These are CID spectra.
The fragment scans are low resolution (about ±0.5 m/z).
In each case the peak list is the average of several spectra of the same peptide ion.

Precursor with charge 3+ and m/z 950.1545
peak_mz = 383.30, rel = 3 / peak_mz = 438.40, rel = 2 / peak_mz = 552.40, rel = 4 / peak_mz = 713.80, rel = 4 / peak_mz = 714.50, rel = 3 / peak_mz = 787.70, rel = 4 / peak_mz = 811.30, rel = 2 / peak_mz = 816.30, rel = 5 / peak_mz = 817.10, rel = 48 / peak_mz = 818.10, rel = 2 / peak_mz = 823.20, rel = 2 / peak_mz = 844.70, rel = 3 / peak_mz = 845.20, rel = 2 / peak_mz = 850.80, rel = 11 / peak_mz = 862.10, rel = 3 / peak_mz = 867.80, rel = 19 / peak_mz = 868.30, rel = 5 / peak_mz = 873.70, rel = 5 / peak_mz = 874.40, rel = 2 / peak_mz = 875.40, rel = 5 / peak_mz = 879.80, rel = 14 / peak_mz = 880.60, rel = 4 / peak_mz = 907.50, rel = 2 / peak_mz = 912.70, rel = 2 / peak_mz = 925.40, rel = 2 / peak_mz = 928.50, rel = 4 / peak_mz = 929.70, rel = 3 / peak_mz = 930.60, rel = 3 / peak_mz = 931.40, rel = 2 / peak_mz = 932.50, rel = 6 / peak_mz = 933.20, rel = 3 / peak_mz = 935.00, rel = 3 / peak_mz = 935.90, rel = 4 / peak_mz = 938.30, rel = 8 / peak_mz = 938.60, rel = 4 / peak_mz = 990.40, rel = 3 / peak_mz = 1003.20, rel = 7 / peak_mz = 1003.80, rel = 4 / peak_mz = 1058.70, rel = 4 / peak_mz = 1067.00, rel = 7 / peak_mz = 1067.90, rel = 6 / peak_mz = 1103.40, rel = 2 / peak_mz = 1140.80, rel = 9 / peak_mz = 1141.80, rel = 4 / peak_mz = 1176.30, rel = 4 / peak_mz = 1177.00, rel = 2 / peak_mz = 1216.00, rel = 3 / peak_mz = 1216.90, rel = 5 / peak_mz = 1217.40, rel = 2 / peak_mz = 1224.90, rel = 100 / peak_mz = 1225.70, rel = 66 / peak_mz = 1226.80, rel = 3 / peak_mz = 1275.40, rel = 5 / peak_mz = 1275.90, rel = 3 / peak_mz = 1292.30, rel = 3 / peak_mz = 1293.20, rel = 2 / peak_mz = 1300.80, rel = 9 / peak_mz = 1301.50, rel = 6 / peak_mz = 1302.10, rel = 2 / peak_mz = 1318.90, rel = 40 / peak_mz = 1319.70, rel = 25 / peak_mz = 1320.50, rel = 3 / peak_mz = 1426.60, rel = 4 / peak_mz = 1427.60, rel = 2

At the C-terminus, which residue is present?
K (lysine).

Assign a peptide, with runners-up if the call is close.
IVSTPAFQVFNAFPILLDYC[+57.0215]PGNHK, very high

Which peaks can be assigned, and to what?
875.40 (y7) | 990.40 (y8 +D) | 1103.40 (y9 +L) | 1426.60 (y12 +PIL) | 713.80 (y12 2+) | 1003.20 (y17 2+) | 1067.00 (y18 2+ +Q) | 1140.80 (y19 2+ +F) | 1176.30 (y20 2+ +A) | 1224.90 (y21 2+ +P) | 850.80 (y22 3+ +T) | 1318.90 (y23 2+ +S) | 817.10 (b15 2+) | 879.80 (y15 2+ or y23 3+) | 1427.60 (y12 iso1)

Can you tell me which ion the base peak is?
m/z 1224.90, ion y21 2+, the last 21 residues (PAFQVFNAFPILLDYCPGNHK), charge 2+.